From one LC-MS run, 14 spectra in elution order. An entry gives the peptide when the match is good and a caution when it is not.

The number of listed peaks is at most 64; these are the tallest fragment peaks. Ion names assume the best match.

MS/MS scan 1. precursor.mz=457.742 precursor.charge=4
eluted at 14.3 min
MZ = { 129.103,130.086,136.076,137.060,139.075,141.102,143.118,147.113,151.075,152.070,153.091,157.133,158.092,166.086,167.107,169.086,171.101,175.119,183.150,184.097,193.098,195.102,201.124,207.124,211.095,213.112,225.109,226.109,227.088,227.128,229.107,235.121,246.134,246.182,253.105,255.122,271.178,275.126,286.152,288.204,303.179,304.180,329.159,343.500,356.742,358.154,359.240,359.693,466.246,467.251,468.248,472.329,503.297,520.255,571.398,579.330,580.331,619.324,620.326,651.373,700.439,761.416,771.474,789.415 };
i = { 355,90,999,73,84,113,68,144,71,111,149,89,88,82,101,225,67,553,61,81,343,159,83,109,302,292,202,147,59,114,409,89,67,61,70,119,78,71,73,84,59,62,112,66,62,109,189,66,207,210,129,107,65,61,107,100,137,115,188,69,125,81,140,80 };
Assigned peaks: Y immonium 136.076, y1-NH3 158.092, y1 175.119, a2 193.098, y2-NH3 271.178, y2 288.204, b3 358.154, y3 359.240, y4 472.329, y9^2 503.297, y5 571.398, y6 700.439, y7 771.474
Best candidate: GYHHAAGQPHAEVLALR with an M+1 precursor (confidence 98%)
Modified residues: none | Calculated monoisotopic mass: 1825.9336 Da | Explained intensity: 33% | Order not shown by the fragments: G1-H3, H4-Q8, P9-H10

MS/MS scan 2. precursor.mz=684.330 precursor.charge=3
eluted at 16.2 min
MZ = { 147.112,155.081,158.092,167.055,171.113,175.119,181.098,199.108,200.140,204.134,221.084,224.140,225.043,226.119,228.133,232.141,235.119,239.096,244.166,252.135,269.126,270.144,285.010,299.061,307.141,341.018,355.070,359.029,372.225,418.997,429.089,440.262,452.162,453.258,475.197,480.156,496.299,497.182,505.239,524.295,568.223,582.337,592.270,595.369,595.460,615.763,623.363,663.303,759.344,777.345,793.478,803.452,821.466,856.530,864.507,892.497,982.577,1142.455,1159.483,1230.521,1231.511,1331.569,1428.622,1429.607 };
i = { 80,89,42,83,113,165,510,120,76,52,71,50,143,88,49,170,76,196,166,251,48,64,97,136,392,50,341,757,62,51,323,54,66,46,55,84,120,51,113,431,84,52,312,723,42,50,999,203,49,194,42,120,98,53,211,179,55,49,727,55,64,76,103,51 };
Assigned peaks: int(PG) 155.081, y1-NH3 158.092, int(AV) 171.113, y1 175.119, y3^2 181.098, int(PT) 199.108, int(APG) 226.119, int(GAV) 228.133, y2 232.141, int(PTA-H2O) 252.135, int(PTA) 270.144, b5 453.258, a6 496.299, int(PD(-18.01)GMN) 497.182, y5 505.239, b6 524.295, int(PD(-18.01)GMNA) 568.223, y6 592.270, a7 595.369, y13^2 615.763, b7 623.363, y7 663.303, y8-H2O 759.344, y8 777.345, b9-H2O 803.452, b9 821.466, a10 864.507, b10 892.497, y12-NH3 1142.455, y12 1159.483, y13 1230.521, y14 1331.569, y15 1428.622
Best candidate: RAAPGAVPTAPD(-18.01)GMNASGSEGR (confidence 80%)

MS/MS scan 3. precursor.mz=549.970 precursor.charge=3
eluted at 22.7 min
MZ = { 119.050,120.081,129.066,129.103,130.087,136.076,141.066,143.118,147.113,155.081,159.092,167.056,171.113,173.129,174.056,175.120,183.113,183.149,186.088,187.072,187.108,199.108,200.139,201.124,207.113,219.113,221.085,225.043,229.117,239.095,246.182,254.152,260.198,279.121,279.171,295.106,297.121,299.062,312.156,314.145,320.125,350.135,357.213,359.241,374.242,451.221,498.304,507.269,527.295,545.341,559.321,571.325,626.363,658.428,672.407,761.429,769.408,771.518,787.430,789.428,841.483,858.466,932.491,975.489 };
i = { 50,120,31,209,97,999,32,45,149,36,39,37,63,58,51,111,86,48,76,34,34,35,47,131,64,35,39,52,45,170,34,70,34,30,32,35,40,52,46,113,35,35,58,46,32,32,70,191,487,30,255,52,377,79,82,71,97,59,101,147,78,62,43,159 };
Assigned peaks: y1-H2O 129.103, y1-NH3 130.087, Y immonium 136.076, int(LG-CO) 143.118, y1 147.113, int(LG) 171.113, int(GQ) 186.088, int(AD) 187.072, int(DL-CO) 201.124, int(DL) 229.117, y2 246.182, int(GQQ) 314.145, int(YAD) 350.135, y3-NH3 357.213, y3 374.242, b5 527.295, y5 559.321, b6 626.363, y6 672.407, a7 761.429, y7 787.430, b7 789.428, y8 858.466, b9 975.489
Best candidate: GRVVDVYADLGQQVK with an M+1 precursor (confidence 99%)
Modified residues: none | Calculated monoisotopic mass: 1645.8788 Da | Explained intensity: 62% | Order not shown by the fragments: G1-D5, G11-Q12

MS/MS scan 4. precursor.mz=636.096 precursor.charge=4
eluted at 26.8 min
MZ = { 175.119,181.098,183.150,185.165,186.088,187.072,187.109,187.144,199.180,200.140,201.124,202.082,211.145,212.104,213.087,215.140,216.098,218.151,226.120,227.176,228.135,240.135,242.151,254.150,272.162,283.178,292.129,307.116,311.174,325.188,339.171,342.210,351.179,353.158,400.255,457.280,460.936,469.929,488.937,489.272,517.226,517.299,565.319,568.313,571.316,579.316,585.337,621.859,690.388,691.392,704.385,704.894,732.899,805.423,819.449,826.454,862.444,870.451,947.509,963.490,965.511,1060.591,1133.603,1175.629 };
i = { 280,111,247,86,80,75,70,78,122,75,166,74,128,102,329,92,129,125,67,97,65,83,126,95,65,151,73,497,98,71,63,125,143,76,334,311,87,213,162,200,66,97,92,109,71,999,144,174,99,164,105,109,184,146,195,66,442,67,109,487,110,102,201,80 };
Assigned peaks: int(GPG) 212.104, int(TGG) 216.098, int(PGV) 254.150, int(GLT) 272.162, int(GPGV) 311.174, b5^2 342.210, y4 400.255, y5 457.280, b11^3 469.929, b12^3 488.937, b12^3 isotope 489.272, y6-NH3 568.313, b9^2 579.316, y6 585.337, b11^2 704.385, b12^2 732.899, y8 805.423, y9 862.444, y10 963.490, y12 1133.603
Best candidate: RIWARPTFEIHGLTGGYQGPGVK with an M+1 precursor (confidence 90%)
Modified residues: none | Calculated monoisotopic mass: 2539.3448 Da | Explained intensity: 47% | Order not shown by the fragments: R1-R5, P6-E9, I10-H11, G16-Y17, P20-K23

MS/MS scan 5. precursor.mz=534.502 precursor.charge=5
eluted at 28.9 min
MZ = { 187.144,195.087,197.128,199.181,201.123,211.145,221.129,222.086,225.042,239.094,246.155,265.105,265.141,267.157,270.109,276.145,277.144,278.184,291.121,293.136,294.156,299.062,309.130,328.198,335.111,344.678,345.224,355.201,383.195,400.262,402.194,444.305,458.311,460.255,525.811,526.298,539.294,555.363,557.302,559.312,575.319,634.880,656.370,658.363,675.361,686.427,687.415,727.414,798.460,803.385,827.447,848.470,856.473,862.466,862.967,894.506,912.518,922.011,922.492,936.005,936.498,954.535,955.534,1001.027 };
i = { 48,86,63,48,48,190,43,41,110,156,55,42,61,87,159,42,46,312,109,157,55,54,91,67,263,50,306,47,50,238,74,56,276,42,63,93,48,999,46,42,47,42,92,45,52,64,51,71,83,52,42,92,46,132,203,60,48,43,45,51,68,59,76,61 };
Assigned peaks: b2 195.087, int(VP) 197.128, int(IP) 211.145, y2 246.155, b5^2 276.145, y5^2 278.184, b3 294.156, y3-NH3 328.198, b6^2 344.678, y3 345.224, b7^2 402.194, y4 458.311, y5 555.363, b16^3 575.319, y12^2 634.880, b7 803.385, b16^2 862.466, b16^2 isotope 862.967, b17^2 936.005
Best candidate: HGVKEHDIEVVRVPGAFEIPLVAR with an M+1 precursor (confidence 99%)
Modified residues: none | Calculated monoisotopic mass: 2666.4657 Da | Explained intensity: 48% | Order not shown by the fragments: H1-G2, K4-E5, I8-R12, V13-A16, E18-I19, A23-R24

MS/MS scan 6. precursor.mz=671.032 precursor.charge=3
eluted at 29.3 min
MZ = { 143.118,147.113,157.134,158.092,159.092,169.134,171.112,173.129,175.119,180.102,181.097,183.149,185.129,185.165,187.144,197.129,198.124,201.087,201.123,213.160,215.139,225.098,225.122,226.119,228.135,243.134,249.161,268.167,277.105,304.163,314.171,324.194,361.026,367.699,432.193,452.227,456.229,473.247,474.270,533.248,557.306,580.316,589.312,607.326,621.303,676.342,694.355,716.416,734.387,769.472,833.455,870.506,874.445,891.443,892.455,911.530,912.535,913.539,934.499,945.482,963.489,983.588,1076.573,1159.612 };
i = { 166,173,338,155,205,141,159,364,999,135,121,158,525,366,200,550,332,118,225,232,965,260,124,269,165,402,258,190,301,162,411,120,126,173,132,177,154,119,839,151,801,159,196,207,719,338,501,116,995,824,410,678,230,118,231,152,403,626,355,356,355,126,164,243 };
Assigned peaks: int(GL-CO) 143.118, int(AL-CO) 157.134, y1-NH3 158.092, int(GL) 171.112, int(TV-CO) 173.129, y1 175.119, int(AL) 185.129, int(IV-CO) 185.165, int(TV) 201.123, int(IV) 213.160, a2 215.139, int(HS) 225.098, b2-H2O 225.122, int(VQ) 228.135, b2 243.134, y2 304.163, b3-H2O 324.194, y6^2 367.699, int(VQHS) 452.227, b9-H2O^2 473.247, y4 474.270, y5-CH4SO 557.306, b11-H2O^2 580.316, b11^2 589.312, b5 607.326, y5 621.303, b6-H2O 676.342, b6 694.355, y6 734.387, y7 833.455, y8-CH4SO 870.506, b8-H2O 874.445, b8 892.455, y8 934.499, b9-H2O 945.482, b9 963.489, y9-CH4SO 983.588, b10 1076.573, b11-H2O 1159.612
Best candidate: EIVQHSPTALTVIM(+15.99)GLER with an M+1 precursor (confidence 99%)
Modified residues: oxidation on M14 | Calculated monoisotopic mass: 2009.0616 Da | Explained intensity: 69% | Order not shown by the fragments: E1-I2, V3-H5, P7-T8, G15-L16

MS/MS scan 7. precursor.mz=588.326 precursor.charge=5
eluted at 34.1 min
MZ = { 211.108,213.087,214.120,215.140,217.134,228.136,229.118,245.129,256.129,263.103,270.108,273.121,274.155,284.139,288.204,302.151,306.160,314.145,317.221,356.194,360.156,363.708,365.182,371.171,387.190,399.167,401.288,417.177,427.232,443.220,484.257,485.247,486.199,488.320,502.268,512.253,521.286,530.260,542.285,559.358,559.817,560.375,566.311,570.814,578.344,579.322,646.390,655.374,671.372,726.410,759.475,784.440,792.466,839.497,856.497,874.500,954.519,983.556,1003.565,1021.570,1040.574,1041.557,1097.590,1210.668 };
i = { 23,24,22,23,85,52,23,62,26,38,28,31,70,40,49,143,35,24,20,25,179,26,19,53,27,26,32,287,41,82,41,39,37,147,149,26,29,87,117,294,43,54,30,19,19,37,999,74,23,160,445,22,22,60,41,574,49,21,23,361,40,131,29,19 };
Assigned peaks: b2-NH3 211.108, b2 228.136, y2 306.160, b3 356.194, y6^2 363.708, b4 427.232, y3 443.220, y9^2 521.286, y4 542.285, y10^2 570.814, y5 655.374, y6 726.410, y7 839.497, y8 954.519, b9 983.556, b10 1040.574, y9 1041.557
Best candidate: INQALKDTVGIGIAETGNVSDIAIVHMR with an M+2 precursor (confidence 95%)
Modified residues: none | Calculated monoisotopic mass: 2934.5597 Da | Explained intensity: 17% | Order not shown by the fragments: I1-N2, L5-V9, I11-N18, M27-R28

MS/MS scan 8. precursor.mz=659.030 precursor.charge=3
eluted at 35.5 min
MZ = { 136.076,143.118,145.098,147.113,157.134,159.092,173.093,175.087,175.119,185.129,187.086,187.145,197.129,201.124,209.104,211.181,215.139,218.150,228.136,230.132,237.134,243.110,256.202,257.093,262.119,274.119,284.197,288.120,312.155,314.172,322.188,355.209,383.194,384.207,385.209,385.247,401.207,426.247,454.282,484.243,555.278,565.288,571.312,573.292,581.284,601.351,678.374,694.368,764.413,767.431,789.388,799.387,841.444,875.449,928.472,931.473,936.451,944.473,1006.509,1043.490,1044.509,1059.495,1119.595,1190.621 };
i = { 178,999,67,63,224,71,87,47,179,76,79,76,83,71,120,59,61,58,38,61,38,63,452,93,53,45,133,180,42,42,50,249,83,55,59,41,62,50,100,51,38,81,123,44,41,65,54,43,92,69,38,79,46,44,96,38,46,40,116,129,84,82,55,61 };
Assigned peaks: Y immonium 136.076, a1 143.118, int(TA-CO) 145.098, y1 147.113, int(AI-CO) 157.134, int(TA) 173.093, int(AI) 185.129, int(LT-CO) 187.145, int(LT-H2O) 197.129, y2-NH3 201.124, int(HA) 209.104, int(LT) 215.139, y2 218.150, int(IN) 228.136, int(VH) 237.134, int(NQ) 243.110, a2 256.202, b2 284.197, int(TAD) 288.120, y3 355.209, int(FVH) 384.207, b3 385.247, int(LTAD) 401.207, y4 454.282, b5 571.312, y5 601.351, y12-NH3^2 694.368, y6 764.413, b7-H2O 767.431, y7-NH3 875.449, y8 1006.509, y9 1119.595, y10 1190.621
Best candidate: (+57.02)-ILTADLTAINQYFVHAK (confidence 75%)

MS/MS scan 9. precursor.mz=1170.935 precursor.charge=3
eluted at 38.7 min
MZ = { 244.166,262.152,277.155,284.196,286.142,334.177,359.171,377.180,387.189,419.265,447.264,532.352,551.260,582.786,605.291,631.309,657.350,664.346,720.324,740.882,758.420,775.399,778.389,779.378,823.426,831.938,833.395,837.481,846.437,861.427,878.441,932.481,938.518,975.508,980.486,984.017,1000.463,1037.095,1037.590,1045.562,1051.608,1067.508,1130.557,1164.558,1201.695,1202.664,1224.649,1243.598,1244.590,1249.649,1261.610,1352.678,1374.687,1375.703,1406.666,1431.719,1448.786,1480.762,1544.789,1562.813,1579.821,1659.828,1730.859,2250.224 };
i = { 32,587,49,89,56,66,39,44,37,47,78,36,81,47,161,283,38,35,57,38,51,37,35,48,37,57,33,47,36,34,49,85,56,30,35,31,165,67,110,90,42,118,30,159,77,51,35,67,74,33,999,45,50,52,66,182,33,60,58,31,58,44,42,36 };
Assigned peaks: y2 262.152, int(LY) 277.155, b3 284.196, int(GID) 286.142, int(GLY) 334.177, y3-H2O 359.171, y3 377.180, int(TVAD) 387.189, a4 419.265, b4 447.264, y10^2 582.786, y5 605.291, y11^2 631.309, b6-NH3 657.350, y6 720.324, b14^2 740.882, b16-H2O^2 831.938, y7 833.395, y8 980.486, y9 1067.508, y10 1164.558, b11 1224.649, y11-H2O 1243.598, y11-NH3 1244.590, y11 1261.610, b13 1352.678, y12 1374.687, y13 1431.719, b14 1480.762, y14 1544.789, b15-NH3 1562.813, b15 1579.821, y15 1659.828, y16 1730.859
Best candidate: LGLYLNQGIDHAGQVTVADIGIPPSFIDEVDSR with an M+1 precursor (confidence 99%)
Modified residues: none | Calculated monoisotopic mass: 3508.7838 Da | Explained intensity: 71% | Order not shown by the fragments: L1-L3, L5-H11, A12-G13, T16-V17, E29-V30, S32-R33

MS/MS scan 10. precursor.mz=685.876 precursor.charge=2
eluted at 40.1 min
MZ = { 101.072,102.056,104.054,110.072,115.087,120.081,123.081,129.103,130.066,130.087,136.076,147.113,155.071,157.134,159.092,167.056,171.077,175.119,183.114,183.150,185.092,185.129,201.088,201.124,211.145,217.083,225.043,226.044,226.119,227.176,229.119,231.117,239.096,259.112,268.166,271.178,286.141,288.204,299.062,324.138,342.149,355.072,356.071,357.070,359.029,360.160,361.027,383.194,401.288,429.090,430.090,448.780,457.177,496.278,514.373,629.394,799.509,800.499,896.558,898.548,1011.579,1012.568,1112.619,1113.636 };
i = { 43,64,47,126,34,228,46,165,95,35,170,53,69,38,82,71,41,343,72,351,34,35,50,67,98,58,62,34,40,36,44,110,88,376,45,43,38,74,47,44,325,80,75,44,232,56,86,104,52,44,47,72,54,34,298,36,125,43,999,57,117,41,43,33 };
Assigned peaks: M immonium 104.054, y1 175.119, int(VT-H2O) 183.114, int(PI-CO) 183.150, int(VT) 201.124, int(PI) 211.145, int(TD) 217.083, int(LL) 227.176, int(DL) 229.119, a2 231.117, b2 259.112, int(PIG) 268.166, y2-NH3 271.178, int(IGD) 286.141, y2 288.204, b3-H2O 342.149, b3 360.160, int(DPIG) 383.194, y3 401.288, y8^2 448.780, b4-H2O 457.177, int(PIGDL) 496.278, y4 514.373, y5 629.394, y7 799.509, y8 896.558, y9 1011.579
Best candidate: (+27.99)-MVTDPIGDLLIR (confidence 80%)

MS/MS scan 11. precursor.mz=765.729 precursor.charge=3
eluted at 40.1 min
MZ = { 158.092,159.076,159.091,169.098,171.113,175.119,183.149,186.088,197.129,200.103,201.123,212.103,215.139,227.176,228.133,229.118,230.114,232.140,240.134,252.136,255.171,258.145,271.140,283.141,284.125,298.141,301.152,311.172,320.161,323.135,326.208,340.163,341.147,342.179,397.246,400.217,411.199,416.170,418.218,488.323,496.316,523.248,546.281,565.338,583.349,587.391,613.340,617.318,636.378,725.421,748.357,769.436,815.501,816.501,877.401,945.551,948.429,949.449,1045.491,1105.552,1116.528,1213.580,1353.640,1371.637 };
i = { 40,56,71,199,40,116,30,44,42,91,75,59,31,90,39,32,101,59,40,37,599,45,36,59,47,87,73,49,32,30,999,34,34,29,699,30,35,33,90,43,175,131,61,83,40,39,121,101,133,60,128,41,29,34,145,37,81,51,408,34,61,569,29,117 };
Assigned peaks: y1-NH3 158.092, int(SA) 159.076, W immonium 159.091, int(PA) 169.098, int(AV) 171.113, y1 175.119, int(QG) 186.088, int(AQ) 200.103, int(SAA-H2O) 212.103, a2 227.176, int(SAA) 230.114, y2 232.140, int(APA) 240.134, b2 255.171, int(AVS) 258.145, int(AAQ) 271.140, int(PAE) 298.141, int(SAAA) 301.152, b3 326.208, int(AAAQ) 342.179, b4 397.246, y3 418.218, b5 496.316, y9^2 523.248, y4 546.281, b6-H2O 565.338, b6 583.349, y5 617.318, b7-H2O 636.378, b8 725.421, y6 748.357, y7 877.401, y8 948.429, y9 1045.491, y10 1116.528, y11 1213.580, y13-H2O 1353.640
Best candidate: (+27.99)-IIAAVSAAAQGTPAPAEMAQWGR (confidence 90%)
Modified residues: formylation on the N-terminus | Calculated monoisotopic mass: 2294.1478 Da | Explained intensity: 83% | Order not shown by the fragments: I1-I2, A9-T12

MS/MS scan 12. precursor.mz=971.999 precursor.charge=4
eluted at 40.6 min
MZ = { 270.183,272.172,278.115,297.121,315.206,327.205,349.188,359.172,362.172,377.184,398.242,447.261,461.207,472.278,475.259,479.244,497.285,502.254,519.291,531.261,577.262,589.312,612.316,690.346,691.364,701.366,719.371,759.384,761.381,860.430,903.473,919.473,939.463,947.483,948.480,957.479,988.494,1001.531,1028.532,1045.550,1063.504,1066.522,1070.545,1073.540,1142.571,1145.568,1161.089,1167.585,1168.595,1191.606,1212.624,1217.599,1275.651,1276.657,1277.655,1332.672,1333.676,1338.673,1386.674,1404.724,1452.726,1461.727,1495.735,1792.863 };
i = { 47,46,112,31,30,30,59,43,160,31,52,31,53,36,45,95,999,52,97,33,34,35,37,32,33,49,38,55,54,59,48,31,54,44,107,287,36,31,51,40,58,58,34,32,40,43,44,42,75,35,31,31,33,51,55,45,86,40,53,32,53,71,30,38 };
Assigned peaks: y2 272.172, b3 278.115, int(LNV) 327.205, a4 349.188, b4-H2O 359.172, b4 377.184, int(GILN) 398.242, int(PTFD) 461.207, y9^2 479.244, y5 497.285, b6-H2O 531.261, y6 612.316, b8-H2O 701.366, b8 719.371, y7 759.384, y8 860.430, y9-H2O 939.463, y9 957.479, y10 1028.532, b11 1045.550, y11 1142.571, b23^2 1191.606, y22-H2O^2 1217.599, y13 1386.674
Best candidate: GYGVTAGILNVADVTYNSLAVRFDPFNAPTFDPGAPR with an M+2 precursor (confidence 50%); or GYGVTAGILNVADVTYN(+0.98)SLAVRFDPFNAPTFDPGAPR with an M+1 precursor (confidence 20%); or GYGVTAGILN(+0.98)VADVTYNSLAVRFDPFNAPTFDPGAPR with an M+1 precursor (confidence 20%)

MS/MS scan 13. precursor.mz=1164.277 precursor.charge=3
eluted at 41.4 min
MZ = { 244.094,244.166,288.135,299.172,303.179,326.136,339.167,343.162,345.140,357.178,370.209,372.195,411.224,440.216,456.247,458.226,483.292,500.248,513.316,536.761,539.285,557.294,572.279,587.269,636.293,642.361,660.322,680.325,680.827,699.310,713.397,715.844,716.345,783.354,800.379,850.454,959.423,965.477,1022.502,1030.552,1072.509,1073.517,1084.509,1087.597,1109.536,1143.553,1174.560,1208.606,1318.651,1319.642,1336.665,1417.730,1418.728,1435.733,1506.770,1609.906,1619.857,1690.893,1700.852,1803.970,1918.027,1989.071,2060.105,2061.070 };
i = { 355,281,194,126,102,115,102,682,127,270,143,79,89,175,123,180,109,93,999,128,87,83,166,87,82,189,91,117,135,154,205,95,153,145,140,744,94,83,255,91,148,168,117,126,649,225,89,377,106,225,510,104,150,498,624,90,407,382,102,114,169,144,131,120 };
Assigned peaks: int(NE) 244.094, int(ANL) 299.172, y2 303.179, b3-NH3 326.136, int(NEL-H2O) 339.167, b3 343.162, int(TNE) 345.140, int(NEL) 357.178, int(LAAN) 370.209, int(AEPI) 411.224, b4 456.247, int(NELT) 458.226, y4 513.316, b5-H2O 539.285, b5 557.294, y5 642.361, y12-NH3^2 660.322, y6 713.397, b7-NH3 783.354, b7 800.379, y7 850.454, y8 965.477, y9 1022.502, y20^2 1030.552, y10 1109.536, y11 1208.606, y12-H2O 1318.651, y12-NH3 1319.642, y12 1336.665, y13-H2O 1417.730, y13-H2O isotope 1418.728, y13 1435.733, y14 1506.770, y15 1619.857, y16 1690.893, y17 1803.970, y18 1918.027, y19 1989.071, y20 2060.105
Best candidate: VNELTNELEQFLAANLALAVQVSGDHAEPIQR with an M+1 precursor (confidence 98%)
Modified residues: none | Calculated monoisotopic mass: 3488.7900 Da | Explained intensity: 75% | Order not shown by the fragments: V1-E3, N6-E7, L8-L12, P29-I30, Q31-R32

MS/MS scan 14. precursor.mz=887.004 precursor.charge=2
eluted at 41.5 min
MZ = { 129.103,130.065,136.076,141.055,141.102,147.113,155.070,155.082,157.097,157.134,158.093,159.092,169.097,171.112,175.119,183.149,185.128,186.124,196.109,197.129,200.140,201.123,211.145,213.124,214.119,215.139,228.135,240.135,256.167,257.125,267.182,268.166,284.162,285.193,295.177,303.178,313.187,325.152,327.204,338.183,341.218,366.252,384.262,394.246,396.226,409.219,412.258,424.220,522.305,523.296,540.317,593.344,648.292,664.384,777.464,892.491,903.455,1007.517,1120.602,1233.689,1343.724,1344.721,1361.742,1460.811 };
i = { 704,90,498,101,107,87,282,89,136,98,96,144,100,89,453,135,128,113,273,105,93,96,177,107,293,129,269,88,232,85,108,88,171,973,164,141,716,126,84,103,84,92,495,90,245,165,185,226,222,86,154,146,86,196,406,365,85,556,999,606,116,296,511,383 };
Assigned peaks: a1 129.103, Y immonium 136.076, b1 157.097, int(LA-CO) 157.134, y1-NH3 158.093, y1 175.119, int(LA) 185.128, a2 186.124, b2-H2O 196.109, int(VQ-CO) 200.140, b2 214.119, int(VQ) 228.135, int(GVV) 256.167, a3 285.193, b3-H2O 295.177, b3 313.187, int(VVQ) 327.204, y2 338.183, int(VQI) 341.218, a4 384.262, b4-H2O 394.246, y3 409.219, b4 412.258, y4 522.305, b5-NH3 523.296, b5 540.317, y5 593.344, y6 664.384, y7 777.464, y8 892.491, y9 1007.517, y10 1120.602, y11 1233.689, y12-H2O 1343.724, y12-NH3 1344.721, y12 1361.742, y13 1460.811
Best candidate: (+27.99)-KGVVQILDDLAALAYR (confidence 90%)
Modified residues: formylation on the N-terminus | Calculated monoisotopic mass: 1771.9832 Da | Explained intensity: 77% | Order not shown by the fragments: none

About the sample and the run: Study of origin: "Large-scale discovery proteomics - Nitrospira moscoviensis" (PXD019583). The origin of the sample is Nitrospira moscoviensis. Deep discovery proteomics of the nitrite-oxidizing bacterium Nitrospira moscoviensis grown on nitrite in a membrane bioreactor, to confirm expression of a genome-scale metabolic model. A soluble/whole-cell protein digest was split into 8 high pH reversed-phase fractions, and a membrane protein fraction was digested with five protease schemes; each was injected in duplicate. Conditions of this sample: strain: M-1; genome: NZ_CP011801.1; material: cells; medium: NOB mineral salts medium with nitrite; setting: membrane bioreactor, steady state; extract: membrane protein fraction (DDM solubilised). Peptides were produced with trypsin as the protease. Instrument | Q Exactive.